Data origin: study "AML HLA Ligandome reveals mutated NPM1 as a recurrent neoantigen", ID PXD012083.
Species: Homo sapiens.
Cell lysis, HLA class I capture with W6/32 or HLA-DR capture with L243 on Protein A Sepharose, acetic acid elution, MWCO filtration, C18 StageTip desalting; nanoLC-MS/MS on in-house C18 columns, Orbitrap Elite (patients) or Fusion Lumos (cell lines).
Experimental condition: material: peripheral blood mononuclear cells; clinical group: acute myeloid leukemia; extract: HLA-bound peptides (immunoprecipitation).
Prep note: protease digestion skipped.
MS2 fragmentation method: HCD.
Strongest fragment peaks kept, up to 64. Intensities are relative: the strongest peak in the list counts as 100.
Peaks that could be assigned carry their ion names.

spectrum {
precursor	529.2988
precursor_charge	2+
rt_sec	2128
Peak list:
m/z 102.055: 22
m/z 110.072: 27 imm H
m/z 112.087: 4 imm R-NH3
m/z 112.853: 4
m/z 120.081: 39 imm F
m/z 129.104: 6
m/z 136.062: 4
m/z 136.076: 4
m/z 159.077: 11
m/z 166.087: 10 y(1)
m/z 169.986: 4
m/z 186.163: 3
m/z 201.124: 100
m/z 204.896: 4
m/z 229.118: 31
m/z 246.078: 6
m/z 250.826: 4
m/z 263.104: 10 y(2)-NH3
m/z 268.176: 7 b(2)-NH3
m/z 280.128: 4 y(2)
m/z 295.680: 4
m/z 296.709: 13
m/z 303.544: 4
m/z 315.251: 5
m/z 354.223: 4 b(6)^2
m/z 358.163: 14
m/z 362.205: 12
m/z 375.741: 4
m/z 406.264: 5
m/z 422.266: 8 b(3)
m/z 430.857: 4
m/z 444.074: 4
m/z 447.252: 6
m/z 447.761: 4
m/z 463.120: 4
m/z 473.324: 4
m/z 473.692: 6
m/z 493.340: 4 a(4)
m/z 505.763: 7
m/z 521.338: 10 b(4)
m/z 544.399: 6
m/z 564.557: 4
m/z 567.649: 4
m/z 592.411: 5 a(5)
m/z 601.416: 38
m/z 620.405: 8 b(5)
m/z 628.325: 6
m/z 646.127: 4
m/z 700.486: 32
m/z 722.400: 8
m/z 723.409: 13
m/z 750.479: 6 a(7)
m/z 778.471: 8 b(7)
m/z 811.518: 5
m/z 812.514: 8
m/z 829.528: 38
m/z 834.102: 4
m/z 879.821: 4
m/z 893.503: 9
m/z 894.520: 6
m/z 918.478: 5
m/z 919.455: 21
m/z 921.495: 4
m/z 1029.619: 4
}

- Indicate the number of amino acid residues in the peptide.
  A total of 9 residues.

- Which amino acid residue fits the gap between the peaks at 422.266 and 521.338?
  A difference of 99.072 is observed; it matches valine (V), residue mass 99.068.

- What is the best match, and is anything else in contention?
  KRHVVSANF, high

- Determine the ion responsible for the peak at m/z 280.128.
  At m/z 280.128 the ion is y(2), which denotes the last 2 residues (NF), charge 1+.